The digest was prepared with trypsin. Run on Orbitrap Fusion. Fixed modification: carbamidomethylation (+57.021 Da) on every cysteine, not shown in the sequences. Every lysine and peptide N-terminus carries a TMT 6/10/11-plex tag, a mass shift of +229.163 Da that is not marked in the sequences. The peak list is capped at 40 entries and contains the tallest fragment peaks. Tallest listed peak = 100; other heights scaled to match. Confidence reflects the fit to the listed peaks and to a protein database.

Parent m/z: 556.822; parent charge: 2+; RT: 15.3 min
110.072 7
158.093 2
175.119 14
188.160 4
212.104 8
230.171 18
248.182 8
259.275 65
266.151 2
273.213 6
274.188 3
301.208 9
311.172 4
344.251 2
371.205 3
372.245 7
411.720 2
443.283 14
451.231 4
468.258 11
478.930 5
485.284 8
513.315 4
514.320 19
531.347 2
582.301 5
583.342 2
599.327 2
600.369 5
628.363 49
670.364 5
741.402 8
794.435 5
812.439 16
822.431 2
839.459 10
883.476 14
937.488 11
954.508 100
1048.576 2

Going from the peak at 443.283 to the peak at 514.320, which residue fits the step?
Measured gap 71.037 versus residue mass 71.037: a match to alanine (A).

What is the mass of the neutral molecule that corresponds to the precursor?
Result 1111.629 Da; calc: (m/z − 1.00728) × 2.

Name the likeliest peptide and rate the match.
AAAANPNVR
Estimated confidence: 99%
Other contenders: -

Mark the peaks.
158.093 y1-NH3, 175.119 y1, 212.104 int NP, 230.171 whole tag, 273.213 a1, 274.188 y2, 301.208 b1, 311.172 int PNV, 344.251 a2, 371.205 y7²⁺, 372.245 b2, 443.283 b3, 468.258 y4-NH3, 485.284 y4, 514.320 b4, 582.301 y5-NH3, 599.327 y5, 600.369 a5, 628.363 b5, 670.364 y6, 741.402 y7, 812.439 y8, 822.431 b7-NH3, 839.459 b7

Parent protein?
Surfactin synthase subunit 2 (srfAB, Q04747), residues 1461 to 1469.

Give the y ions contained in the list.
y1, y2, y4, y5, y6, y7 and y8.

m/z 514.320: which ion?
mz=514.320; ion=b4; description=the first 4 residues (AAAA), charge 1+

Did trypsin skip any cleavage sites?
None were missed.